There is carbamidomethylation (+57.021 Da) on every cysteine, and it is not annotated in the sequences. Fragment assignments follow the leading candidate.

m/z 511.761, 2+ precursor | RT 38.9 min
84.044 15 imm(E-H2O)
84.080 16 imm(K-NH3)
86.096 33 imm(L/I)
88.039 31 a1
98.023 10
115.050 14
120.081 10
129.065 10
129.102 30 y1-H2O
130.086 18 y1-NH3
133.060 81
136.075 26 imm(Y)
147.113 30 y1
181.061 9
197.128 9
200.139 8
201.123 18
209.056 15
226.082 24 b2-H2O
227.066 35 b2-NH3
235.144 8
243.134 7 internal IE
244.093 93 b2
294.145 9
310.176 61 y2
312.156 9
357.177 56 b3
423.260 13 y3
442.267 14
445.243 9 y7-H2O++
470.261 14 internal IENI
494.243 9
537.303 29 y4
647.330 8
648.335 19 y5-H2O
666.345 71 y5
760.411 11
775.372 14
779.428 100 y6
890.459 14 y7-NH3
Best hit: DQIENIYK
Match confidence: 99%
Other candidates: n/a
Mods: none
Formula: C45H71N11O16
Explained intensity: 74%
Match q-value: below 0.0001
Source protein: Acyl-activating enzyme 16 (KIW84_052949, A0A9D5AI35)
Location: 711-718
Species: Pisum sativum

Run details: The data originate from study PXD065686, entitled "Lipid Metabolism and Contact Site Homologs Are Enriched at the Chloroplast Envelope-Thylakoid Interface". Source organism: Lathyrus oleraceus. Sample details: material: chloroplast membrane fraction; extract: sucrose gradient membrane fraction, in-gel tryptic digest. The proteins had been digested by trypsin. MS instrument: Orbitrap Eclipse.